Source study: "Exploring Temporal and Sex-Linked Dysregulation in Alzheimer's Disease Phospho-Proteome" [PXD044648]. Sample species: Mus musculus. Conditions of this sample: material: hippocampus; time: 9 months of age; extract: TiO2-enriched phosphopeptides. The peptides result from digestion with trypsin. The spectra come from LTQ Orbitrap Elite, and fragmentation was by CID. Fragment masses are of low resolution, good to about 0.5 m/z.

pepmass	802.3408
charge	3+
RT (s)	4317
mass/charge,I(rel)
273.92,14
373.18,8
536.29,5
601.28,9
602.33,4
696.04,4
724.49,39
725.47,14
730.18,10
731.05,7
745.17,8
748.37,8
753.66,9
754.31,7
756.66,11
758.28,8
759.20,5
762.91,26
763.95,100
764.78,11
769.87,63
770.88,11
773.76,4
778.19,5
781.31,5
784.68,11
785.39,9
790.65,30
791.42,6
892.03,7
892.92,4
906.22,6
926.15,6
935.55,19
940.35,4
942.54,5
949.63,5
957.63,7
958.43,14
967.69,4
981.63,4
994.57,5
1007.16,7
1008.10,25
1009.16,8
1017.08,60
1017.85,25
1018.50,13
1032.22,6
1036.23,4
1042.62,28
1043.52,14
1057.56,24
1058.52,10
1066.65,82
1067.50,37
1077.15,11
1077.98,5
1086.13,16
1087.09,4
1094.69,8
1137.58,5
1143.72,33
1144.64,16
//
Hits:
#1 SWVYSPLHYSARPAS[Phospho]DGESDT - leaning, 70%
#2 SWVYS[Phospho]PLHYSARPASDGESDT - doubtful, 10%
#3 SWVYSPLHY[Phospho]SARPASDGESDT - doubtful, 10%
#4 SWVYSPLHYSARPASDGES[Phospho]DT - doubtful, 5%
These differ only in where the modification sits.
From protein: Phosphatidylinositol 4-phosphate 5-kinase type-1 gamma (Pip5k1c, O70161); Position in protein: 641-661; Organism: Mus musculus
Fragment matches (top candidate): b3 (373.18), b4 (536.29), b12^2 (724.49), b20^3 (762.91), b13-18^2 (763.95), precursor-98^3 (769.87), y17^2 (935.55), a8 (942.54), b16^2 (949.63), y9 (958.43), y18-18^2 (1008.10), y18^2 (1017.08), b18^2 (1042.62), y19-18^2 (1057.56), y19^2 (1066.65), b19-18^2 (1077.15), b19^2 (1086.13), b20-98^2 (1094.69), b20^2 (1143.72)